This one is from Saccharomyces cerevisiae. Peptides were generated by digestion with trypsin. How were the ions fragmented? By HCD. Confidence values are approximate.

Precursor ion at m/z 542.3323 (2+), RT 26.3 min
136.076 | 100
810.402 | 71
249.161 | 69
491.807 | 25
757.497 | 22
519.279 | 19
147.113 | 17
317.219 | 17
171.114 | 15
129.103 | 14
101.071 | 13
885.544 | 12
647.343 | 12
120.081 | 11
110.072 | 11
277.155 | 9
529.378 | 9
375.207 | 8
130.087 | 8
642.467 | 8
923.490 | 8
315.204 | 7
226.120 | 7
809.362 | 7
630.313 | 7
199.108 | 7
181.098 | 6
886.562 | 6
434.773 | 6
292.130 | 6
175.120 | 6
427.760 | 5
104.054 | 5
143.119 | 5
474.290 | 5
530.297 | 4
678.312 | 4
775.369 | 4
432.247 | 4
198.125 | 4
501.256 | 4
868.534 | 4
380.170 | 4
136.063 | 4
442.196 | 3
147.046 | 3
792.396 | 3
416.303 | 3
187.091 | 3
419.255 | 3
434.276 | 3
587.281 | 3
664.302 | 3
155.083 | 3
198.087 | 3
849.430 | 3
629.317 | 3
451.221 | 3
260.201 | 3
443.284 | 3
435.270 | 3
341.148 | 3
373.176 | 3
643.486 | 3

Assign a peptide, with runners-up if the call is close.
TPQDILLRK
ID confidence: 0.99
Other contenders: -

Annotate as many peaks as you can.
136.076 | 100 ?
810.402 | 71 ?
249.161 | 69 ?
491.807 | 25 y8++
757.497 | 22 y6+
519.279 | 19 ?
147.113 | 17 y1+
317.219 | 17 ?
171.114 | 15 a2+
129.103 | 14 y1-H2O+
101.071 | 13 Q immonium
885.544 | 12 y7+
647.343 | 12 ?
120.081 | 11 ?
110.072 | 11 ?
277.155 | 9 ?
529.378 | 9 y4+
375.207 | 8 ?
130.087 | 8 y1-NH3+
642.467 | 8 y5+
923.490 | 8 ?
315.204 | 7 ?
226.120 | 7 ?
809.362 | 7 ?
630.313 | 7 ?
199.108 | 7 b2+
181.098 | 6 b2-H2O+
886.562 | 6 ?
434.773 | 6 y7-NH3++
292.130 | 6 ?
175.120 | 6 ?
427.760 | 5 ?
104.054 | 5 ?
143.119 | 5 ?
474.290 | 5 ?
530.297 | 4 ?
678.312 | 4 ?
775.369 | 4 ?
432.247 | 4 ?
198.125 | 4 ?
501.256 | 4 ?
868.534 | 4 y7-NH3+
380.170 | 4 ?
136.063 | 4 ?
442.196 | 3 b4+
147.046 | 3 ?
792.396 | 3 ?
416.303 | 3 y3+
187.091 | 3 ?
419.255 | 3 ?
434.276 | 3 y7-H2O++
587.281 | 3 ?
664.302 | 3 ?
155.083 | 3 ?
198.087 | 3 ?
849.430 | 3 ?
629.317 | 3 ?
451.221 | 3 ?
260.201 | 3 ?
443.284 | 3 y7++
435.270 | 3 ?
341.148 | 3 int(PQD)
373.176 | 3 ?
643.486 | 3 ?

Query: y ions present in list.
y1, y3, y4, y5, y6, y7 and y8.

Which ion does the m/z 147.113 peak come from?
That peak, m/z 147.113, is y1+: the last residue (K), charge 1+.

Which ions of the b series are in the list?
b2 and b4.